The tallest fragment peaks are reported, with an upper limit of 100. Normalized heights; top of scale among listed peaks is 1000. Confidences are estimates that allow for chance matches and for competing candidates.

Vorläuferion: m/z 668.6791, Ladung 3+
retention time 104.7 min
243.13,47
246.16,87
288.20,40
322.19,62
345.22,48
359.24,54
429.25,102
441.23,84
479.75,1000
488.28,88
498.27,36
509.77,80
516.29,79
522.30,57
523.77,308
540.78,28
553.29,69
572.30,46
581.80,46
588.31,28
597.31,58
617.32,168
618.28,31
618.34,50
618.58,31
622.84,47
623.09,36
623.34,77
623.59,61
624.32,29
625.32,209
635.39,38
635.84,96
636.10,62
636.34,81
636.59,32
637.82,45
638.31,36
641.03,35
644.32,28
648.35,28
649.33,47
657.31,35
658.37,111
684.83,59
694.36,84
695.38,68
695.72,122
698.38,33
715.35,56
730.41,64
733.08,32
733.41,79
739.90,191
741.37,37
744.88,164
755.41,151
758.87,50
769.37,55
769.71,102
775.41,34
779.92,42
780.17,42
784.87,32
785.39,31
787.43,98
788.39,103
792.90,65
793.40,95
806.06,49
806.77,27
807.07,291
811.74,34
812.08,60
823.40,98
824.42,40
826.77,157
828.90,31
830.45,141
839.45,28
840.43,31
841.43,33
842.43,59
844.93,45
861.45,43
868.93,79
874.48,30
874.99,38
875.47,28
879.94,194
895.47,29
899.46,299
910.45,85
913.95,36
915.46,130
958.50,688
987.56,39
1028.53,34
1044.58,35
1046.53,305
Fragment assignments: 246.16 y(2) +AR; 359.24 y(3) +L; 488.28 y(4) +E; 617.32 y(5) +E; 730.41 y(6) +L; 861.45 y(7) +M; 958.50 y(8) +P; 479.75 y(8)^2+; 553.29 y(9)^2+ +F; 581.80 y(10)^2+ +G; 625.32 y(11)^2+ +S; 744.88 y(14)^2+ +PAA; 788.39 y(15)^2+ +S; 844.93 y(16)^2+ +L; 910.45 y(17)^2+ +M; 429.25 b(4); 516.29 b(5) +S; 755.41 b(8) +PAA; 899.46 b(10) +SG; 1046.53 b(11) +F; 498.27 b(5)-18; 1028.53 b(11)-18; 243.13 LE internal
Suggested sequence: IAMLSPAASGFPMLEELAR - 99%
Modified residues: none
Calculated mass: 2003.0220 Da
Mass error: -3.3 ppm
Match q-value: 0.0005
Neutral mass: 2003.015 Da
Order taken from the database: I1-A2, P6-A8, A18-R19

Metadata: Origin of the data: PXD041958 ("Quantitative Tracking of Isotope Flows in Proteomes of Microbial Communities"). Sample details: organism: acid mine drainage microbial community; material: biofilm; time: time point 0; setting: laboratory bioreactor, 40 °C, aerobic. Protease: trypsin. Instrument: LTQ Orbitrap Velos; fragmentation: CID.